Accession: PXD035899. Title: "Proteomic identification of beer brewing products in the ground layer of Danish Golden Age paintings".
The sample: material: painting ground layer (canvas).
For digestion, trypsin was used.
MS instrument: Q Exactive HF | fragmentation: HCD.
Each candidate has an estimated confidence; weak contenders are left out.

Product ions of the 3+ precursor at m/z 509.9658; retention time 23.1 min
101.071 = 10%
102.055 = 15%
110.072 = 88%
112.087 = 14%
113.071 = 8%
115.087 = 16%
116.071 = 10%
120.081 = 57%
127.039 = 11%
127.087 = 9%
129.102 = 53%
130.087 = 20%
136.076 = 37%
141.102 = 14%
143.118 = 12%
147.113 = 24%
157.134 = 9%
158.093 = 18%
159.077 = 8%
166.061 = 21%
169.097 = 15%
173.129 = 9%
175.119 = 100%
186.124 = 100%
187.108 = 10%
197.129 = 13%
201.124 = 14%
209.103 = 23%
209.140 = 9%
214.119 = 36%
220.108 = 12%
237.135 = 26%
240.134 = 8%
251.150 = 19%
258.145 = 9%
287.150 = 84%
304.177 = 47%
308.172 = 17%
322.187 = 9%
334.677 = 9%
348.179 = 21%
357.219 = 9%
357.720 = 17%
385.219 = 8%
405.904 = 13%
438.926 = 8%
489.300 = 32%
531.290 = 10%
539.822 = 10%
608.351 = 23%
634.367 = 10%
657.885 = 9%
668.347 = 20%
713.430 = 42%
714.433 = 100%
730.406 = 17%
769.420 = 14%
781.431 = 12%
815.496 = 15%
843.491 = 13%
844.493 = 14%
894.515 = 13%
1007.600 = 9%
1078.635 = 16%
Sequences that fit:
1. NVVHAIILHQQQK (confidence 99%)
Modified residues: none
Molecular formula: C68H114N22O18
Calculated mass: 1526.8681 Da
Backbone bonds with an ion: 9 of 12
Observed mass: 1526.876 Da
Cleavage: one end was not made by the enzyme
Fragment annotation:
- a2, 186.124
- Imm-H, 110.072
- y1-H2O, 129.102
- b2, 214.119
- y1, 147.113
- y10 2+, 608.351
- y5, 668.347
- y1-NH3, 130.087
- internal VHA, 308.172
- y9, 1078.635
- y10 3+, 405.904
- y7, 894.515
- y6, 781.431
- y9 2+, 539.822
- y4, 531.290
- b6, 634.367
- Imm-Q, 101.071
- y11 2+, 657.885
- internal HAI, 322.187
- y5 2+, 334.677
- y2-NH3, 258.145
- y8, 1007.600
- y11 3+, 438.926
- y3-H2O, 385.219